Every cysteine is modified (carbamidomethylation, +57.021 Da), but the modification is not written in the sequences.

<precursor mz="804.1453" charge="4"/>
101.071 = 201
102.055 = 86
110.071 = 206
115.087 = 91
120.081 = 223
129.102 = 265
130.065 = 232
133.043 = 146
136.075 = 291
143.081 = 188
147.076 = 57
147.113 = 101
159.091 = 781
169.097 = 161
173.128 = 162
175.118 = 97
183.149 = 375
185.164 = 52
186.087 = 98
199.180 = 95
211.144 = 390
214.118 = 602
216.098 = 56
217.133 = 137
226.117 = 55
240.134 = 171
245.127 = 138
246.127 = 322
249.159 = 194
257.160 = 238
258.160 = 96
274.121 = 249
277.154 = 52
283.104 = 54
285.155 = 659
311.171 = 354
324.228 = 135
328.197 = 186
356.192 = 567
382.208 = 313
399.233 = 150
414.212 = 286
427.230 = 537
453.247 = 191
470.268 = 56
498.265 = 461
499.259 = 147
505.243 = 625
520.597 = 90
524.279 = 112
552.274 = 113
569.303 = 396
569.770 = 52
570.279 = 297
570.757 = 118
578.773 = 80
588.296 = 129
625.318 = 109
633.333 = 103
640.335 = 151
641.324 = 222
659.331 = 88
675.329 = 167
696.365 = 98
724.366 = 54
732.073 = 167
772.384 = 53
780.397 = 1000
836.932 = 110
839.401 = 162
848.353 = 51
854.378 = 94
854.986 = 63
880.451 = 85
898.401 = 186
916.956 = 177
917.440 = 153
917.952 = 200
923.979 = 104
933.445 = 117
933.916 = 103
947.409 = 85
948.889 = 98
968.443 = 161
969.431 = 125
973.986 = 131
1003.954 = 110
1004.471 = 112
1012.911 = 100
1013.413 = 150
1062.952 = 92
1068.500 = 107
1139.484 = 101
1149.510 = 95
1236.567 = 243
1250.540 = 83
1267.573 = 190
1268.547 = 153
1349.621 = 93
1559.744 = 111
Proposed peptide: IYHPNVDENGQICLPIISSENWKPCTK at M+1
Assignment confidence: 85%
Not ruled out: anything else [15%]
Modified residues: only the fixed ones | Matched intensity: 34% | Cleavages seen: 16 of 26 | From protein: Ubiquitin/ISG15-conjugating enzyme E2 L6 (UBE2L6, O14933) | Position in protein: 74-100 | Stretches of unproven order: I1-Y2, P4-N5, N9-Q11, P15-I16, S18-E20, N21-W22, P24-T26
Annotation: {"101.071": "Q immonium", "102.055": "E immonium", "110.071": "H immonium", "129.102": "y1-18", "133.043": "C(cam) immonium", "136.075": "Y immonium", "147.113": "y1", "159.091": "W immonium", "249.159": "a2", "277.154": "b2", "311.171": "PNV internal", "324.228": "LPI internal", "414.212": "b3", "505.243": "y4", "520.597": "y13(3+)", "625.318": "b5", "633.333": "y5", "675.329": "y11(2+)", "724.366": "b6", "780.397": "y13(2+)", "836.932": "y14(2+)", "839.401": "b7", "916.956": "y15(2+)", "933.445": "y7", "968.443": "b8", "1236.567": "y10", "1250.540": "b11-17", "1267.573": "b11"}

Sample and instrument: The sample originates from Homo sapiens. Experimental condition: strain: primary erythroid progenitor (CFU-E) cells; material: whole cell lysate; clinical group: healthy donor; treatment: unstimulated, growth factor deprived; method: label-free LC-MS/MS, Q Exactive. The digest was prepared with trypsin. Fragmentation used: HCD.